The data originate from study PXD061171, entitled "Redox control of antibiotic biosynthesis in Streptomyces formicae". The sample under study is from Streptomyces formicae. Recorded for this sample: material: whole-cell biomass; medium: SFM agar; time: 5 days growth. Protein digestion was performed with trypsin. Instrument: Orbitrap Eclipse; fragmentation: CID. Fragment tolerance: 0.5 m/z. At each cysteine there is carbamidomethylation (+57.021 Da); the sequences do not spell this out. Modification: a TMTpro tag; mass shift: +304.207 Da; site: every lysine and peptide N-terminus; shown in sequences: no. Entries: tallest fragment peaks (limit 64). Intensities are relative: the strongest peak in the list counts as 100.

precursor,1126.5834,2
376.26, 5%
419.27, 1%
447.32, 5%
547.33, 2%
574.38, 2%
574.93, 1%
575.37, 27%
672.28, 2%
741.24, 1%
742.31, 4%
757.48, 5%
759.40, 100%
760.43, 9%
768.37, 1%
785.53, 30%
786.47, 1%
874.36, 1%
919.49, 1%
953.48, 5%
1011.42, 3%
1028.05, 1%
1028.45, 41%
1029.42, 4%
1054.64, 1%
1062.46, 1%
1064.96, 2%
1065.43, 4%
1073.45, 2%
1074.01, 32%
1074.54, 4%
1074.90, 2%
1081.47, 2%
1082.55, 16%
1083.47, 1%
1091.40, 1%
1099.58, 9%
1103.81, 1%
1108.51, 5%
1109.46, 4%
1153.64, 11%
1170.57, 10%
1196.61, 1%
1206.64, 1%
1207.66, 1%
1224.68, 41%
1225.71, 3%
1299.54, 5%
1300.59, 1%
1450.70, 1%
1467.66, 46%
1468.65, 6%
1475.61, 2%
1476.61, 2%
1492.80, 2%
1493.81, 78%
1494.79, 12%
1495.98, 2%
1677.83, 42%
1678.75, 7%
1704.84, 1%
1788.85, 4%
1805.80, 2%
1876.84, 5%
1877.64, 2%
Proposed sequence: AAQPLPAEAAPGDPNSTQGR
Confidence: near certain, 99%
Mods: only the fixed ones
Calculated monoisotopic mass: 2251.1518 Da
Mass error: +0.2 ppm
Explained intensity: 87%
Cleavages seen: 11 of 19
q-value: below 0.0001
Order not fixed by the main ion series: P4-L5, P6-A7, P11-G12, P14-N15, S16-R20
Fragment ions:
376.26, 5% b1
419.27, 1% a2
447.32, 5% b2
547.33, 2% a3
574.38, 2% ?
574.93, 1% ?
575.37, 27% b3
672.28, 2% ?
741.24, 1% ?
742.31, 4% y7-NH3
757.48, 5% a5
759.40, 100% y7
760.43, 9% y7 isotope
768.37, 1% ?
785.53, 30% b5
786.47, 1% b5 isotope
874.36, 1% y8
919.49, 1% ?
953.48, 5% b7
1011.42, 3% y10-NH3
1028.05, 1% ?
1028.45, 41% y10
1029.42, 4% y10 isotope
1054.64, 1% ?
1062.46, 1% ?
1064.96, 2% ?
1065.43, 4% ?
1073.45, 2% ?
1074.01, 32% ?
1074.54, 4% ?
1074.90, 2% ?
1081.47, 2% y11-H2O
1082.55, 16% b8
1083.47, 1% b8 isotope
1091.40, 1% ?
1099.58, 9% y11
1103.81, 1% ?
1108.51, 5% ?
1109.46, 4% ?
1153.64, 11% b9
1170.57, 10% y12
1196.61, 1% ?
1206.64, 1% b10-H2O
1207.66, 1% ?
1224.68, 41% b10
1225.71, 3% b10 isotope
1299.54, 5% y13
1300.59, 1% y13 isotope
1450.70, 1% ?
1467.66, 46% y15
1468.65, 6% y15 isotope
1475.61, 2% ?
1476.61, 2% ?
1492.80, 2% ?
1493.81, 78% b13
1494.79, 12% b13 isotope
1495.98, 2% ?
1677.83, 42% y17
1678.75, 7% y17 isotope
1704.84, 1% b15
1788.85, 4% y18-NH3
1805.80, 2% y18
1876.84, 5% y19
1877.64, 2% ?